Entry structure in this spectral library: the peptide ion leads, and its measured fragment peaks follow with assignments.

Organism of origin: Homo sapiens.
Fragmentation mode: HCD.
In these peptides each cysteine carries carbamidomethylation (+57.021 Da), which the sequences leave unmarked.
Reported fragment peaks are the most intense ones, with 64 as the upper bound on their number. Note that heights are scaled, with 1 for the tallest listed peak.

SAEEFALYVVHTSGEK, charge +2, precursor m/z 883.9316
1. 749.362 : 1.00
2. 1019.515 : 0.90 <y9>
3. 1203.621 : 0.61 <y11>
4. 856.447 : 0.61 <y8>
5. 757.387 : 0.57 <y7>
6. 658.318 : 0.52 <y6>
7. 862.437 : 0.51
8. 1132.598 : 0.50 <y10>
9. 159.076 : 0.43 <b2>
10. 521.258 : 0.25 <y5>
11. 419.224 : 0.23
12. 640.306 : 0.19 <y6-H2O>
13. 662.324 : 0.19
14. 1350.718 : 0.17 <y12>
15. 417.164 : 0.16 <b4>
16. 111.298 : 0.16
17. 1793.491 : 0.16
18. 713.394 : 0.16
19. 147.112 : 0.15 <y1>
20. 564.228 : 0.14 <b5>
21. 259.090 : 0.13 <int(EE)>
22. 708.263 : 0.13
23. 241.080 : 0.12 <int(EE-H2O)>
24. 228.098 : 0.12
25. 120.080 : 0.12 <immonium F>
26. 130.406 : 0.08
27. 165.122 : 0.08
28. 113.116 : 0.07
29. 140.114 : 0.07
30. 118.921 : 0.07
31. 158.946 : 0.07
32. 129.102 : 0.06 <y1-H2O>
33. 119.473 : 0.06
Chance of being right: 99%

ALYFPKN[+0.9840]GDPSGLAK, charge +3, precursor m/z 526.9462
1. 157.134 : 1.00 <a2>
2. 136.076 : 0.90 <immonium Y>
3. 542.787 : 0.75 <y11^2>
4. 129.103 : 0.47 <y1-H2O>
5. 572.342 : 0.39 <y6>
6. 283.145 : 0.33 <int(YF-CO)>
7. 185.129 : 0.29 <b2>
8. 120.081 : 0.29 <immonium F>
9. 859.418 : 0.26 <y9>
10. 226.156 : 0.22 <int(PK)>
11. 697.852 : 0.20 <y13^2>
12. 513.232 : 0.19 <int(PKN[+0.9840]GD)>
13. 616.318 : 0.19 <y12^2>
14. 1084.565 : 0.18 <y11>
15. 494.261 : 0.13 <y10^2>
16. 147.113 : 0.11 <y1>
17. 218.152 : 0.10 <y2>
18. 744.393 : 0.08 <y8>
19. 987.514 : 0.08 <y10>
20. 130.087 : 0.08 <y1-NH3>
21. 519.330 : 0.08
22. 311.140 : 0.07 <int(YF)>
23. 249.160 : 0.07 <int(LY-CO)>
24. 286.675 : 0.07 <y6^2>
25. 388.256 : 0.06 <y4>
26. 823.364 : 0.06
27. 143.118 : 0.05
28. 166.087 : 0.05
29. 341.185 : 0.05 <int(PKN[+0.9840])>
30. 475.292 : 0.05 <y5>
31. 660.299 : 0.04
32. 533.783 : 0.04 <y11-H2O^2>
33. 182.082 : 0.04
34. 110.072 : 0.04
35. 348.190 : 0.04 <b3>
36. 718.380 : 0.04
37. 329.152 : 0.04
38. 938.459 : 0.04
39. 439.126 : 0.04
40. 237.124 : 0.04
41. 173.129 : 0.03
42. 245.128 : 0.03 <int(FP)>
43. 395.229 : 0.03
44. 628.359 : 0.03
45. 119.050 : 0.03
46. 754.370 : 0.03
47. 759.404 : 0.03
48. 867.425 : 0.03
49. 438.119 : 0.03
50. 217.135 : 0.03 <int(FP-CO)>
51. 492.282 : 0.03
52. 426.235 : 0.03 <int(PSGLA)>
53. 104.054 : 0.03
54. 554.332 : 0.03 <y6-H2O>
55. 200.139 : 0.03 <y2-H2O>
56. 873.445 : 0.03
57. 165.055 : 0.03
58. 277.156 : 0.03 <int(LY)>
59. 898.566 : 0.03
60. 171.150 : 0.03
61. 617.812 : 0.02
62. 355.197 : 0.02 <int(PSGL)>
63. 225.098 : 0.02
64. 874.434 : 0.02
Chance of being right: 99%

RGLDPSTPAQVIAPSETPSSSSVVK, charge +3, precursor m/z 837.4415
1. 1204.603 : 1.00 <y12>
2. 561.797 : 0.45 <b11^2>
3. 1023.519 : 0.38 <b10>
4. 512.263 : 0.37 <b10^2>
5. 727.372 : 0.35 <b7>
6. 1122.588 : 0.32 <b11>
7. 1275.637 : 0.32 <y13>
8. 602.805 : 0.29 <y12^2>
9. 1306.709 : 0.26 <b13>
10. 790.428 : 0.24 <y8>
11. 297.155 : 0.23 <int(PAQ)>
12. 442.240 : 0.13 <b4>
13. 1235.674 : 0.10 <b12>
14. 1107.543 : 0.10 <y11>
15. 638.324 : 0.10 <y13^2>
16. 1388.719 : 0.09 <y14>
17. 895.465 : 0.08 <b9>
18. 1186.599 : 0.08 <y12-H2O>
19. 891.475 : 0.07 <y9>
20. 456.750 : 0.07
21. 618.339 : 0.05 <b12^2>
22. 1020.510 : 0.05 <y10>
23. 593.796 : 0.05 <y12-H2O^2>
24. 1278.717 : 0.05 <a13>
25. 415.181 : 0.04 <int(PSET)>
26. 709.353 : 0.04
27. 448.233 : 0.04 <b9^2>
28. 186.123 : 0.03
29. 185.092 : 0.03 <int(PS)>
30. 101.071 : 0.03 <immonium Q>
31. 1094.593 : 0.03 <a11>
32. 1487.791 : 0.03 <y15>
33. 1257.656 : 0.03
34. 896.456 : 0.03
35. 547.801 : 0.03
36. 503.257 : 0.03 <b10-H2O^2>
37. 213.161 : 0.02 <int(VI)>
38. 959.435 : 0.02
39. 169.097 : 0.02 <int(PA)>
40. 494.254 : 0.02
41. 396.227 : 0.02
42. 626.323 : 0.02 <b6>
43. 1218.787 : 0.02
44. 412.715 : 0.02 <b8^2>
45. 553.287 : 0.02 <b11-NH3^2>
46. 720.275 : 0.02
47. 1058.519 : 0.02
48. 539.271 : 0.02
49. 403.711 : 0.02 <b8-H2O^2>
50. 296.125 : 0.02
51. 1279.676 : 0.02
52. 923.417 : 0.02
53. 139.491 : 0.02
54. 941.417 : 0.02
55. 683.366 : 0.02
56. 523.677 : 0.02
57. 209.717 : 0.01
58. 424.919 : 0.01
59. 733.873 : 0.01
60. 1861.348 : 0.01
61. 719.312 : 0.01
62. 201.104 : 0.01
63. 148.206 : 0.01
64. 266.303 : 0.01
Chance of being right: 99%

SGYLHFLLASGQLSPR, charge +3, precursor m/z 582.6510
1. 120.081 : 1.00 <immonium F>
2. 110.072 : 0.58 <immonium H>
3. 136.076 : 0.58 <immonium Y>
4. 472.288 : 0.53 <y4>
5. 129.103 : 0.50
6. 359.204 : 0.47 <y3>
7. 744.401 : 0.45 <y7>
8. 175.119 : 0.42 <y1>
9. 818.420 : 0.39 <b7>
10. 199.181 : 0.38 <int(LL-CO)>
11. 657.367 : 0.37 <y6>
12. 620.341 : 0.36
13. 169.134 : 0.33
14. 705.335 : 0.32 <b6>
15. 101.071 : 0.31 <immonium Q>
16. 159.092 : 0.28
17. 272.174 : 0.27 <y2>
18. 147.113 : 0.24
19. 143.118 : 0.24
20. 201.124 : 0.23 <int(LS)>
21. 815.440 : 0.23 <y8>
22. 217.137 : 0.23
23. 130.087 : 0.22
24. 255.145 : 0.21 <y2-NH3>
25. 361.199 : 0.19
26. 183.149 : 0.19
27. 197.128 : 0.19
28. 211.144 : 0.19
29. 931.503 : 0.18 <b8>
30. 395.717 : 0.18
31. 864.404 : 0.16
32. 187.145 : 0.15
33. 600.352 : 0.14 <y5>
34. 558.269 : 0.14 <b5>
35. 145.061 : 0.14 <b2>
36. 157.133 : 0.13 <int(LA-CO)>
37. 115.087 : 0.13
38. 186.088 : 0.13 <int(GQ)>
39. 173.129 : 0.13 <int(LS-CO)>
40. 227.175 : 0.13 <int(LL)>
41. 719.886 : 0.12
42. 215.139 : 0.12
43. 141.102 : 0.12
44. 144.102 : 0.12
45. 1026.639 : 0.12
46. 141.066 : 0.11 <int(AS-H2O)>
47. 415.305 : 0.11
48. 692.321 : 0.11
49. 473.302 : 0.11
50. 1002.540 : 0.11 <b9>
51. 185.165 : 0.11
52. 171.149 : 0.11
53. 416.281 : 0.11
54. 159.077 : 0.11 <int(AS)>
55. 955.598 : 0.11
56. 171.113 : 0.10
57. 254.151 : 0.10
58. 424.220 : 0.10
59. 251.151 : 0.09 <int(LH)>
60. 185.128 : 0.09 <int(LA)>
61. 714.459 : 0.09
62. 235.109 : 0.09
63. 230.114 : 0.09
64. 790.421 : 0.09 <a7>
Chance of being right: 99%